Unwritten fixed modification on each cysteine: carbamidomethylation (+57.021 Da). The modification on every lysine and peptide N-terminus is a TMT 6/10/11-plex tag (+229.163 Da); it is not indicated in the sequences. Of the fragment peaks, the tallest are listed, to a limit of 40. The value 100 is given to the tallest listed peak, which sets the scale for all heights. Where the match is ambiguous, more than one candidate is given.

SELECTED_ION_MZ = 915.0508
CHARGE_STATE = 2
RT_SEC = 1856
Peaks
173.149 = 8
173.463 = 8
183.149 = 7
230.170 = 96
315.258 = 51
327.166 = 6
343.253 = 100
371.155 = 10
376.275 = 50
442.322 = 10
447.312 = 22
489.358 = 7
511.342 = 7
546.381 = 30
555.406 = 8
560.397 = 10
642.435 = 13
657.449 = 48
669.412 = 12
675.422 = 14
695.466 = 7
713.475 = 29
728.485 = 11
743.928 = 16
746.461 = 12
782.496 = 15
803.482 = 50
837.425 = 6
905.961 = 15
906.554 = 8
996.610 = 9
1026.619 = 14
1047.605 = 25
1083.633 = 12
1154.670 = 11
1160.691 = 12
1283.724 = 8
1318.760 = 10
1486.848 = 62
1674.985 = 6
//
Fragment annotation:
- 376.28: y1+
- 489.36: y2+
- 546.38: y3+
- 675.42: y4+
- 746.46: y5+
- 803.48: y6+
- 1047.61: y8+
- 1160.69: y9+
- 1318.76: y11+
- 1486.85: y13+
- 743.93: y13++
- 343.25: b1+
- 511.34: b3+
- 669.41: b5+
- 782.50: b6+
- 1026.62: b8+
- 1083.63: b9+
- 1154.67: b10+
- 1283.72: b11+
- 315.26: a1+
- 327.17: internal PAGT
- 230.17: cleaved tag
Best hit: LPAGTLMLGAEGIK (very strong)
Mods: only the fixed ones
Bonds covered: 10 of 13
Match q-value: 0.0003
Protein: Serine/threonine-protein phosphatase (CTHT_0067500, G0SGT5)
Residues: 489-502
Protein's organism: Chaetomium thermophilum
Measured neutral mass: 1828.087 Da
Stretches of unproven order: P2-A3, G4-T5, M7-L8

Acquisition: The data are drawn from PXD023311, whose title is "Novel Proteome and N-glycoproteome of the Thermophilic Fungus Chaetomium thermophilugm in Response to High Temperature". The analysed material came from Thermochaetoides thermophila. The sample: strain: CGMCC 3.17990; material: mycelium; medium: CCM medium; time: 3 days growth; temperature: 30, 50 and 55 °C mixed in one TMT set; fraction: 1. Digestion enzyme: trypsin. The mass spectrometer used was Q Exactive Plus, with HCD as the fragmentation method.